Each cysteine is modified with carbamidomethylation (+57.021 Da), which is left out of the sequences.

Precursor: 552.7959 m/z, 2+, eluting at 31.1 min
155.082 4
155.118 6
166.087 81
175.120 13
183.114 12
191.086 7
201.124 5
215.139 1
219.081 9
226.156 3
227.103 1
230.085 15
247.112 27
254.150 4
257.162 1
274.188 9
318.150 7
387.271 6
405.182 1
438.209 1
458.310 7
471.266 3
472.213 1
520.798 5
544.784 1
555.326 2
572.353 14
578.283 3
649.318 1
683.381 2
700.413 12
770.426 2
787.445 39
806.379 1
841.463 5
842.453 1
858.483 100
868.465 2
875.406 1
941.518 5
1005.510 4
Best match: VM[Oxidation]ASQNAIVR 0.99
Modified residues: oxidation on M2; Chemical formula: C45H81N15O15S; Theoretical neutral mass: 1103.5757 Da; Bonds covered: 9 of 9; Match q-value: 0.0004; Measured neutral mass: 1103.577 Da; Order not shown by the fragments: none
Explained peaks:
y1: 175.120
b2-CH4SO: 183.114
internal M[Oxidation]A-CO: 191.086
internal M[Oxidation]A: 219.081
b2: 247.112
b3-CH4SO: 254.150
y2-NH3: 257.162
y2: 274.188
b3: 318.150
y3: 387.271
b4: 405.182
y4: 458.310
precursor-CH4SO^2: 520.798
y5-NH3: 555.326
y5: 572.353
y6-NH3: 683.381
y6: 700.413
y7: 787.445
y8-NH3: 841.463
y8: 858.483
y9-CH4SO: 941.518
y9: 1005.510

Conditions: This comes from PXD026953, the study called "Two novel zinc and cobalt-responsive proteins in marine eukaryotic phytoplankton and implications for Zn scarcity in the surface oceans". Protease for the digest: trypsin. Data were collected on Q Exactive.